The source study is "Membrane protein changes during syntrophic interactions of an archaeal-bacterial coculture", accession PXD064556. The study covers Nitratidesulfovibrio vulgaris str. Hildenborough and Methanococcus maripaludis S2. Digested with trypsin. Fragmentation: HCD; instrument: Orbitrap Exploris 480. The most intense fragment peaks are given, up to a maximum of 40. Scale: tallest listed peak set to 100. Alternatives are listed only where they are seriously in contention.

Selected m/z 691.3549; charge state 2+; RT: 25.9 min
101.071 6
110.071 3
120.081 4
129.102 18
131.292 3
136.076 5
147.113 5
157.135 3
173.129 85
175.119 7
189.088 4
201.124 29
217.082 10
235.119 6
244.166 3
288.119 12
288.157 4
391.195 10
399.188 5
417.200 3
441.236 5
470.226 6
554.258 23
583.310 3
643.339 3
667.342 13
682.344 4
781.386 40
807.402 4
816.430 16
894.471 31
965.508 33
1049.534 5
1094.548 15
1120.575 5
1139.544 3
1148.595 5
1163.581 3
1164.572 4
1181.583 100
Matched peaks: y1 at 175.119; y3 at 391.195; y4 at 554.258; y5 at 667.342; y6 at 781.386; y7 at 894.471; y8 at 965.508; y9 at 1094.548; y10 at 1181.583; b2 at 201.124; b3 at 288.157; b4 at 417.200; y10-H2O at 1163.581; b4-H2O at 399.188; b5-H2O at 470.226; b6-H2O at 583.310; a2 at 173.129; prec-H2O++ at 682.344; internal-SE-CO at 189.088; internal-SE at 217.082; internal-SEA at 288.119; immonium Y at 136.076
Proposed peptide: TVSEALNIYSER (99%)
Modifications: none | Theoretical neutral mass: 1380.6885 Da | Cleavages seen: 9 of 11 | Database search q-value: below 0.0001 | From protein: fructose-bisphosphate aldolase (MMP0293, Q6M0H7) | Observed mass: 1380.695 Da